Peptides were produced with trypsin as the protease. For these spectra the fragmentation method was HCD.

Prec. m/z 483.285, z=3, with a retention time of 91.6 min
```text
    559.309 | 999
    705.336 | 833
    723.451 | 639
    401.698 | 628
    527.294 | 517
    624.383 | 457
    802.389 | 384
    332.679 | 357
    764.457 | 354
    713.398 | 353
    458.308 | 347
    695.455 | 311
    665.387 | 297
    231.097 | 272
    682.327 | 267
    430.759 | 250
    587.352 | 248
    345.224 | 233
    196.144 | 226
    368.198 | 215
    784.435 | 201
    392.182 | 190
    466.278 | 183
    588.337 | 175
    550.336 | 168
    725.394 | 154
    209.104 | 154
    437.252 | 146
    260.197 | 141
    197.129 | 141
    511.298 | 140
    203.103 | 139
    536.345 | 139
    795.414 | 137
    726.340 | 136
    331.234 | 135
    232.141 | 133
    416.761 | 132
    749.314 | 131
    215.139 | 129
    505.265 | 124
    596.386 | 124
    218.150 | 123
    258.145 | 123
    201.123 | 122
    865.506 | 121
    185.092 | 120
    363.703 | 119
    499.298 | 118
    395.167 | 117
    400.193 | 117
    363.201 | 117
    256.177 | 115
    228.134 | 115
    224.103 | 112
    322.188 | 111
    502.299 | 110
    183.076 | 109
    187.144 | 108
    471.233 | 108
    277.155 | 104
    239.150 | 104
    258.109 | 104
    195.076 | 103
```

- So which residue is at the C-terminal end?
  It is lysine (K).

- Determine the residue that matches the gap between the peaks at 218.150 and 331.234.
  The gap equals 113.084 and corresponds to leucine or isoleucine (L/I), which has a residue mass of 113.084.

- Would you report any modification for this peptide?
  No reportable modification.

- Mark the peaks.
  - y2 +AK, 218.150
- y3 +L, 331.234
- y6 +AAD, 588.337
- y7 +H, 725.394
- y7^2, 363.201
- b5, 511.298
- b6 +L, 624.383
- b7 +V, 723.451
- b8^2 +H, 430.759
- b9^2 +A, 466.278
- b11^2 +AD, 559.309
- y2-17, 201.123
- y13-17^2, 665.387
- a6, 596.386
- a7, 695.455
- AAD internal, 258.109
- HAAD internal, 395.167

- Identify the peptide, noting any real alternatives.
  - TGRPVLVHAADLAK | confident
Probable co-eluting peptide: M(ox)KQETDLELLGR, 3+, precursor 483.59. Ions: y2 232.141, y3 345.224, y4 458.308, y5 587.352, b6 749.314